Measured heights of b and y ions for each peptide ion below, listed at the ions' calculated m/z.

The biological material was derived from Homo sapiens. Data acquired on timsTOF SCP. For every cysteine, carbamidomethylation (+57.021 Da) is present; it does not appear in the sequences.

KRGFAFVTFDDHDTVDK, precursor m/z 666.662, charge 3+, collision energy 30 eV
262.140; 42 "y2"
285.203; 23 "b2"
354.203; 56 "b6 2+"
357.674; 41 "y6 2+"
361.208; 52 "y3"
403.737; 67 "b7 2+"
415.188; 39 "y7 2+"
454.261; 32 "b8 2+"
462.256; 28 "y4"
472.701; 35 "y8 2+"
489.293; 28 "b4"
527.795; 57 "b9 2+"
546.236; 54 "y9 2+"
560.330; 26 "b5"
577.283; 15 "y5"
585.309; 44 "b10 2+"
596.759; 100 "y10 2+"
642.822; 39 "b11 2+"
646.294; 29 "y11 2+"
707.399; 69 "b6"
711.352; 20 "b12 2+"
714.342; 44 "y6"
755.346; 39 "y13 2+"
768.865; 73 "b13 2+"
806.467; 47 "b7"
819.389; 34 "b14 2+"
829.369; 48 "y7"
857.391; 56 "y15 2+"
868.923; 33 "b15 2+"
907.515; 31 "b8"
926.437; 75 "b16 2+"
935.442; 41 "y16 2+"
944.396; 43 "y8"
1054.583; 27 "b9"
1091.464; 40 "y9"
1169.610; 14 "b10"
1192.512; 25 "y10"
1421.696; 22 "b12"

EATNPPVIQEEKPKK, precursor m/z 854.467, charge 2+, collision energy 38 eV
302.135; 100 "b3"
372.261; 97 "y3"
416.178; 91 "b4"
513.230; 65 "b5"
758.441; 82 "y6"
822.436; 36 "b8"
886.499; 44 "y7"
999.583; 36 "y8"
1195.704; 47 "y10"
1208.579; 42 "b11"
1292.757; 29 "y11"

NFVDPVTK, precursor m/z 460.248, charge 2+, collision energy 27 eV
248.160; 37 "y2"
262.119; 33 "b2"
347.229; 21 "y3"
361.187; 31 "b3"
444.282; 100 "y4"
476.214; 30 "b4"
559.309; 68 "y5"
658.377; 41 "y6"
672.335; 9 "b6"
773.383; 23 "b7"
805.445; 23 "y7"

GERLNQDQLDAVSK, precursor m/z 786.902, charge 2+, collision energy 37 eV
234.145; 48 "y2"
343.172; 70 "b3"
404.250; 59 "y4"
456.257; 45 "b4"
519.277; 44 "y5"
570.299; 100 "b5"
632.361; 45 "y6"
698.358; 37 "b6"
760.420; 27 "y7"
813.385; 50 "b7"
941.444; 33 "b8"
1054.528; 42 "b9"
1117.548; 33 "y10"
1169.555; 42 "b10"
1339.660; 42 "b12"

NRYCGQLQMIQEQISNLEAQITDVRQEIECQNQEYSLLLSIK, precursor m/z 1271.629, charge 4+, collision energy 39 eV
260.197; 100 "y2"
347.229; 46 "y3"
573.397; 66 "y5"
594.245; 32 "b4"
773.513; 39 "y7"
881.922; 78 "b14 2+"
892.409; 51 "b7"
1048.022; 18 "y17 2+"
1065.619; 54 "y9"
1151.508; 44 "b9"
1193.678; 19 "y10"
1264.593; 33 "b10"
1439.734; 16 "y24 2+"

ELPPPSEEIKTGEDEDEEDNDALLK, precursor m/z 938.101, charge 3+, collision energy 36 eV
340.187; 79 "b3"
437.239; 43 "b4"
559.345; 62 "y5"
645.788; 81 "y11 2+"
673.388; 42 "y6"
761.867; 66 "b14 2+"
788.415; 36 "y7"
846.858; 71 "y15 2+"
879.409; 55 "b8"
883.902; 44 "b16 2+"
910.905; 100 "y16 2+"
917.457; 33 "y8"
1046.500; 67 "y9"
1161.527; 65 "y10"
1237.059; 61 "y22 2+"
1285.585; 46 "y23 2+"

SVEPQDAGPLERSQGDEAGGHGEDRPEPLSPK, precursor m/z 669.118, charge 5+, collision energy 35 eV
244.166; 59 "y2"
316.150; 49 "b3"
331.198; 48 "y3"
384.219; 52 "y7 2+"
444.282; 22 "y4"
462.269; 89 "y8 2+"
519.783; 71 "y9 2+"
541.334; 18 "y5"
612.815; 56 "y11 2+"
640.318; 83 "b12 2+"
670.377; 34 "y6"
681.344; 67 "y12 2+"
738.365; 70 "y14 2+"
767.430; 69 "y7"
773.884; 61 "y15 2+"
776.374; 100 "b15 2+"
881.400; 22 "b9"
898.408; 47 "b17 2+"
924.430; 62 "y18 2+"
1224.622; 31 "y11"